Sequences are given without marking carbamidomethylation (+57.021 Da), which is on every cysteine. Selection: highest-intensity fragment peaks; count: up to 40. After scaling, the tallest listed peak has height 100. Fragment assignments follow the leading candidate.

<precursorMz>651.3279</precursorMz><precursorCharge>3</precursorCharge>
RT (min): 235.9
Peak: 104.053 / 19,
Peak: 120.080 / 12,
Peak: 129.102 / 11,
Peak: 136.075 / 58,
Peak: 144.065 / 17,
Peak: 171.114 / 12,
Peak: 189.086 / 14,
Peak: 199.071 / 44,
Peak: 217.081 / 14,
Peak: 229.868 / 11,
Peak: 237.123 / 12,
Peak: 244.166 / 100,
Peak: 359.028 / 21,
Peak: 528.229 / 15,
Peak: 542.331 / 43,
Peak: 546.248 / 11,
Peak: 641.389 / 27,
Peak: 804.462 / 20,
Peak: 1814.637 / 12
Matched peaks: Imm-M (104.05), y1-H2O (129.10), Imm-Y (136.08), int(VA) (171.11), a2 (189.09), b2-H2O (199.07), b2 (217.08), y2 (244.17), b5-H2O (528.23), y5 (542.33), b5 (546.25), y7 (804.46)
Ranked matches:
1. DTESLVAAMETYVANIPK | probable
Mods: none
Molecular formula: C85H138N20O30S
Calculated mass: 1950.9608 Da
Precursor error: +0.5 ppm
Backbone bonds with an ion: 5 of 17
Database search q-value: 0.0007
Neutral mass: 1950.962 Da

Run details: Digested with trypsin. What were the spectra measured on? Q Exactive.